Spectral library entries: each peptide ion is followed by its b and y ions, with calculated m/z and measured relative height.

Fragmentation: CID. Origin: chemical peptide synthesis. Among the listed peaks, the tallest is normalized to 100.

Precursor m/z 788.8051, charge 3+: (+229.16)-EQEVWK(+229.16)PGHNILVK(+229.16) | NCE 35
359.213 = 10.0% b1
376.276 = 45.0% y1
475.344 = 26.0% y2
476.811 = 12.0% y6^2
487.271 = 8.0% b2
505.321 = 2.0% y7^2
553.848 = 25.0% y8^2
588.428 = 49.0% y3
616.314 = 41.0% b3
629.863 = 100.0% b6^2
678.390 = 7.0% b7^2
701.512 = 26.0% y4
706.901 = 20.0% b8^2
715.382 = 32.0% b4
732.477 = 47.0% y9^2
775.430 = 36.0% b9^2
815.555 = 34.0% y5
825.516 = 22.0% y10^2
832.451 = 49.0% b10^2
875.051 = 54.0% y11^2
888.994 = 47.0% b11^2
901.462 = 23.0% b5
939.572 = 14.0% y12^2
945.536 = 44.0% b12^2
952.614 = 12.0% y6
995.070 = 28.0% b13^2
1003.601 = 23.0% y13^2
1009.636 = 5.0% y7
1106.688 = 96.0% y8
1258.720 = 25.0% b6
1412.794 = 3.0% b8

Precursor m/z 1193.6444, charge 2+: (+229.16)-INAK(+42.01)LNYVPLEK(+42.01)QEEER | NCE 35
343.254 = 4.0% b1
433.204 = 2.0% y3
457.297 = 16.0% b2
528.334 = 15.0% b3
562.247 = 3.0% y4
690.305 = 3.0% y5
698.440 = 49.0% b4
699.421 = 32.0% b10^2
811.524 = 32.0% b5
844.928 = 1.0% y13^2
860.411 = 26.0% y6
925.567 = 44.0% b6
989.453 = 8.0% y7
1088.630 = 71.0% b7
1102.537 = 3.0% y8
1199.590 = 100.0% y9
1284.751 = 2.0% b9
1298.659 = 24.0% y10
1397.835 = 3.0% b10
1461.722 = 12.0% y11
1526.878 = 4.0% b11
1575.765 = 17.0% y12
1688.849 = 10.0% y13
1696.984 = 1.0% b12
1858.954 = 3.0% y14
1929.992 = 2.0% y15

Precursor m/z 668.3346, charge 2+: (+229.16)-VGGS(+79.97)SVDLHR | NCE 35
312.178 = 7.0% y2
329.239 = 11.0% b1
386.260 = 4.0% b2
425.262 = 100.0% y3
443.282 = 4.0% b3
475.708 = 2.0% y8^2
504.219 = 1.0% y9^2
540.289 = 21.0% y4
581.279 = 5.0% b9^2
610.280 = 79.0% b4
639.357 = 11.0% y5
726.389 = 33.0% y6
796.380 = 10.0% b6
893.388 = 2.0% y7
911.407 = 48.0% b7
1007.431 = 7.0% y9
1024.491 = 6.0% b8
1161.550 = 14.0% b9

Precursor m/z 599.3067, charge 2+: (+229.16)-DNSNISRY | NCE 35
345.197 = 36.0% b1
425.214 = 4.0% y3
459.240 = 8.0% b2
508.770 = 100.0% b7^2
538.298 = 8.0% y4
546.272 = 12.0% b3
652.341 = 4.0% y5
660.315 = 44.0% b4
739.373 = 8.0% y6
773.399 = 44.0% b5
853.416 = 44.0% y7
860.431 = 24.0% b6

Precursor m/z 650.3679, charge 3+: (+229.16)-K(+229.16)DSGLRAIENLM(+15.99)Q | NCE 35
294.112 = 9.7% y2
351.731 = 19.3% b2^2
558.351 = 6.4% b6^2
580.808 = 41.9% y10^2
587.428 = 3.2% b1
593.869 = 6.4% b7^2
702.455 = 6.4% b2
714.932 = 19.3% b9^2
763.365 = 9.7% y6
771.954 = 58.0% b10^2
828.496 = 100.0% b11^2
902.014 = 96.7% b12^2
1247.641 = 6.4% y11

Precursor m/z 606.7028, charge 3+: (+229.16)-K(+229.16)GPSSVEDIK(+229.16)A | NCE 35
294.218 = 2.0% b1^2
322.728 = 2.0% b2^2
371.255 = 1.0% b3^2
414.771 = 5.0% b4^2
447.313 = 10.0% y2
458.287 = 19.0% b5^2
507.821 = 7.0% b6^2
539.303 = 1.0% y8^2
560.397 = 35.0% y3
572.342 = 24.0% b7^2
587.428 = 5.0% b1
629.856 = 100.0% b8^2
644.450 = 2.0% b2
675.424 = 14.0% y4
686.398 = 10.0% b9^2
804.466 = 15.0% y5
903.535 = 6.0% y6
990.567 = 3.0% y7
1014.635 = 1.0% b6
1174.652 = 1.0% y9
1231.673 = 3.0% y10
1258.704 = 3.0% b8
1371.788 = 2.0% b9

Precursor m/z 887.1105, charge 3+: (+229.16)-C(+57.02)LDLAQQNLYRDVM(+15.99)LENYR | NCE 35
452.225 = 12.5% y3
618.312 = 75.0% b3
731.396 = 12.5% b4
802.433 = 25.0% b5
802.924 = 25.0% b11^2
860.438 = 100.0% b12^2
909.972 = 25.0% b13^2
930.492 = 12.5% b6
940.456 = 12.5% y7
983.490 = 12.5% b14^2
1021.510 = 62.5% y16^2
1104.553 = 25.0% b16^2
1211.584 = 12.5% y9

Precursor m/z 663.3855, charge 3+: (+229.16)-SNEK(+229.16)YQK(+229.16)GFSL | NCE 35
317.202 = 2.0% b1
431.245 = 3.0% b2
459.276 = 6.0% b4^2
540.808 = 9.0% b5^2
560.288 = 11.0% b3
604.837 = 19.0% b6^2
714.934 = 23.0% y8^2
779.456 = 5.0% y9^2
780.482 = 10.0% y5
783.466 = 3.0% b7^2
836.477 = 14.0% y10^2
885.511 = 2.0% b9^2
908.540 = 35.0% y6
917.546 = 100.0% b4
1071.604 = 5.0% y7
1080.609 = 1.0% b5
1208.668 = 1.0% b6

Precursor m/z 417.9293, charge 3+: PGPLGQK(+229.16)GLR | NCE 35
155.081 = 7.0% b2
175.119 = 1.2% y1
252.134 = 1.2% b3
345.224 = 1.2% y3
351.745 = 3.5% y4^2
365.218 = 4.7% b4
444.285 = 36.1% y6^2
454.282 = 3.5% b7^2
500.827 = 17.4% y7^2
539.335 = 2.3% b9^2
549.353 = 100.0% y8^2
550.298 = 11.6% b6
577.864 = 69.8% y9^2

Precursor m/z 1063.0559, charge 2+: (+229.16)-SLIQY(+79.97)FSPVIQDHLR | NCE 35
317.202 = 10.0% b1
425.262 = 54.0% y3
430.286 = 38.0% b2
489.280 = 9.0% y8^2
540.289 = 12.0% y4
543.370 = 40.0% b3
606.330 = 5.0% y10^2
668.347 = 31.0% y5
671.429 = 30.0% b4
727.845 = 8.0% y11^2
781.432 = 33.0% y6
791.874 = 9.0% y12^2
848.416 = 9.0% y13^2
880.500 = 12.0% y7
904.958 = 7.0% y14^2
914.459 = 61.0% b5
919.458 = 20.0% b13^2
976.000 = 38.0% b14^2
977.553 = 100.0% y8
1064.585 = 2.0% y9
1148.559 = 27.0% b7
1211.653 = 50.0% y10
1344.680 = 35.0% b9
1454.683 = 15.0% y11
1457.764 = 30.0% b10
1582.741 = 5.0% y12
1585.823 = 10.0% b11
1695.825 = 16.0% y13
1700.850 = 47.0% b12
1808.910 = 4.0% y14
1837.909 = 3.0% b13
1950.993 = 14.0% b14